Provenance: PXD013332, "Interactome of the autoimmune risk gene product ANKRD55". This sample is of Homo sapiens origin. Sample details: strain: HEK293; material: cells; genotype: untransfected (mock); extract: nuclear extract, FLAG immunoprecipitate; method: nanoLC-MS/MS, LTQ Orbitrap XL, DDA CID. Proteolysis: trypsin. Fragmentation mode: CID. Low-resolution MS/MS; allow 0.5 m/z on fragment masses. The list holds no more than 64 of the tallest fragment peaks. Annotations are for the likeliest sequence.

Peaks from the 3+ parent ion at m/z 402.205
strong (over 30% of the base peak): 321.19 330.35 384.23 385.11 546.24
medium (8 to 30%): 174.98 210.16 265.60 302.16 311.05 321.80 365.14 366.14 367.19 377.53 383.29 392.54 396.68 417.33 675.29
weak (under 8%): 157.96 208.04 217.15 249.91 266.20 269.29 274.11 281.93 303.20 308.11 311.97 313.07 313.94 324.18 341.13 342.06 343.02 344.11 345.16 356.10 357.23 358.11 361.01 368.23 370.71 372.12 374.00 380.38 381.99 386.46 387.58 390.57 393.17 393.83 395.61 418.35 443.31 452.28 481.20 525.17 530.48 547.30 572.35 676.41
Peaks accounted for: 174.98 = y1 | 321.19 = b5-H2O++ or y5-H2O++ | 330.35 = y5++ or b5++ | 417.33 = y3 or b3 | 546.24 = y4 or b4
Proposed peptide: MEREIEELR (35%); or SEIQAEQDRK at M+1 (30%)
Another sequence also explains some of the peaks.
Precursor neutral mass: 1203.593 Da